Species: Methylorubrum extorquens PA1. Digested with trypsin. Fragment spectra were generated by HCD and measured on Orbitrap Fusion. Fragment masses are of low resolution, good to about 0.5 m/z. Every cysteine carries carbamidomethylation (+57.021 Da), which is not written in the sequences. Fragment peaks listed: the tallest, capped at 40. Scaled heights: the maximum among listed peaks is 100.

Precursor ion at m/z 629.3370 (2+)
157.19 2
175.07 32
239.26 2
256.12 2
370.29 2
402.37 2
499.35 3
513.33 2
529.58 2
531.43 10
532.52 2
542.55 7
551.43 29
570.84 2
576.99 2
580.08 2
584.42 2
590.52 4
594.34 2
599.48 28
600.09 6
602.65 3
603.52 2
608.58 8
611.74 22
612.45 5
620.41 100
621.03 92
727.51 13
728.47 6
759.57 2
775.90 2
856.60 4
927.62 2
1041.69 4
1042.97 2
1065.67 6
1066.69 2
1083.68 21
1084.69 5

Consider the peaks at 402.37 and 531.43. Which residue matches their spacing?
The separation is 129.06, consistent with glutamate (E) at residue mass 129.04.

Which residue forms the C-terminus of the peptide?
R, arginine.

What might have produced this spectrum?
VRNELDEARR (99%)

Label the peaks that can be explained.
620.41 is precursor-H2O²⁺, 175.07 is y1, 1083.68 is b9, 727.51 is b6, 531.43 is y4, 728.47 is b6+i, 1065.67 is b9-H2O, 612.45 is b5, 1084.69 is b9+i, 856.60 is b7, 499.35 is b4, 402.37 is y3, 594.34 is b5-H2O, 157.19 is y1-H2O, 239.26 is b2-NH3, 580.08 is y9²⁺, 370.29 is b3, 532.52 is y4+i, 927.62 is b8

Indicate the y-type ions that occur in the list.
y1, y3, y4 and y9.